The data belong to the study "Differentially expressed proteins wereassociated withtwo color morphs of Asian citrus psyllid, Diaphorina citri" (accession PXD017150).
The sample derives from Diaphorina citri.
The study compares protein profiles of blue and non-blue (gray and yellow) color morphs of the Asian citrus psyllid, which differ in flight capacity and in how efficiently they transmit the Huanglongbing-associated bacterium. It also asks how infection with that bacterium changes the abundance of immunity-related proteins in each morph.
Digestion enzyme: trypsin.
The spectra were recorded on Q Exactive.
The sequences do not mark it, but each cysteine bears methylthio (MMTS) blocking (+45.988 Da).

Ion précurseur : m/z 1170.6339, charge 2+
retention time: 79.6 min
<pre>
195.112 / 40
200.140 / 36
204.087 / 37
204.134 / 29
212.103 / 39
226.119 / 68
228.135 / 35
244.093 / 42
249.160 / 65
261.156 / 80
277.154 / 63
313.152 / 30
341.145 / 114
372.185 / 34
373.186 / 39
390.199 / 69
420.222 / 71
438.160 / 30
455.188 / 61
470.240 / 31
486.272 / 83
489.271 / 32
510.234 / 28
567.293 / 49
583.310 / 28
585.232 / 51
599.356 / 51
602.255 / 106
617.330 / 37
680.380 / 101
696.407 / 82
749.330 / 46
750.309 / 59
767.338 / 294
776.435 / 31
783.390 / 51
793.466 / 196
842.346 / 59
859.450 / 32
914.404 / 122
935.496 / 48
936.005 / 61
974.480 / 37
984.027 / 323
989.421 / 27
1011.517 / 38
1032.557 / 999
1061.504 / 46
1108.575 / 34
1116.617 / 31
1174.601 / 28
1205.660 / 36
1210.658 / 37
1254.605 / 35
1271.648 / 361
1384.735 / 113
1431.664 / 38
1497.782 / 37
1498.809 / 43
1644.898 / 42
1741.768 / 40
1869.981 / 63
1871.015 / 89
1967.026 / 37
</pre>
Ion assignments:
204.13  y2 +GK
261.16  y3 +G
390.20  y4 +E
489.27  y5 +V
617.33  y6 +Q
859.45  y8 +IE
974.48  y9 +D
1061.50  y10 +S
1174.60  y11 +L
1271.65  y12 +P
1384.74  y13 +I
1644.90  y15 +FI
1869.98  y17 +PQ
935.50  y17++
1967.03  y18 +P
984.03  y18++
1032.56  y19++ +P
277.15  b2 +LY
372.19  y4-H2O
1254.61  y12-NH3
249.16  a2
195.11  internal PP
200.14  internal QV-CO
226.12  internal PQ
228.14  internal QV
244.09  internal EGG
373.19  internal PQF
420.22  internal PPPQ
470.24  internal PPQF
486.27  internal PQFI
567.29  internal PPPQF
599.36  internal PQFII
680.38  internal PPPQFI
696.41  internal PPQFII
936.01  y17++ isotope
ID: LYPPPQFIIPLSDIEQVEGGK
Certainty: 99%
Other contenders: none
Modified residues: none
Molecular formula: C110H170N24O32
Calculated mass: 2339.2413 Da
Error: +5.1 ppm
Intensity explained: 65%
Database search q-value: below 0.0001